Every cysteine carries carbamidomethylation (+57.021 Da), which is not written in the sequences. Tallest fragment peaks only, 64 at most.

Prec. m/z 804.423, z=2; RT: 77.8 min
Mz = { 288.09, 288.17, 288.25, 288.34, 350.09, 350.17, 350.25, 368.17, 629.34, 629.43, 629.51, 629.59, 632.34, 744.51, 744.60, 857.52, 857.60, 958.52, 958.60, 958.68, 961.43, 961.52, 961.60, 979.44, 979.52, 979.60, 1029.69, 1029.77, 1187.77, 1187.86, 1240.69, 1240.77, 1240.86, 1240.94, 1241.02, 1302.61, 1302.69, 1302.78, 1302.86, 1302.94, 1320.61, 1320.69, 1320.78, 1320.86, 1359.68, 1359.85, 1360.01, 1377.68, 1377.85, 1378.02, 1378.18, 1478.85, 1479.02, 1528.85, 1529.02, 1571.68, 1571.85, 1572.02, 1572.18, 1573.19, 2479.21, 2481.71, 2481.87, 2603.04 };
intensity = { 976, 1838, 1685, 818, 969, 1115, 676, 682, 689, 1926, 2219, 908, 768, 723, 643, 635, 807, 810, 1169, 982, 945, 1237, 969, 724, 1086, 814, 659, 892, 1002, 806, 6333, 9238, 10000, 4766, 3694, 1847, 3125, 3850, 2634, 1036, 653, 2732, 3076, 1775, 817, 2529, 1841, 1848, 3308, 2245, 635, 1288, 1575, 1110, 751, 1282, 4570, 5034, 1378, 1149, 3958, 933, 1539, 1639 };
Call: ETHPNATIDLIDLR
Conf.: 90%
Modifications: none
Formula: C69H114N20O24
Explained intensity: 30%
Observed mass: 1606.831 Da
Order not fixed by the main ion series: P4-N5, L10-D12, L13-R14
Labelled peaks:
mz,ion
288.17,y2+
350.17,b3-H2O+
368.17,b3+
629.51,y5+
632.34,b6-H2O+
744.51,y6+
857.60,y7+
958.60,y8+
961.52,b9-H2O+
979.52,b9+
1029.77,y9+
1187.77,b11-H2O+
1240.86,y11+
1302.78,b12-H2O+
1320.78,b12+
1359.85,y12-H2O+
1377.85,y12+
1479.02,y13+

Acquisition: The study's record names Mycoplasmoides genitalium G37 and Mycoplasma mycoides subsp. capri str. GM12. Proteins were digested with trypsin. What were the spectra measured on? LTQ Orbitrap Velos Pro. Fragment tolerance: 0.5 m/z.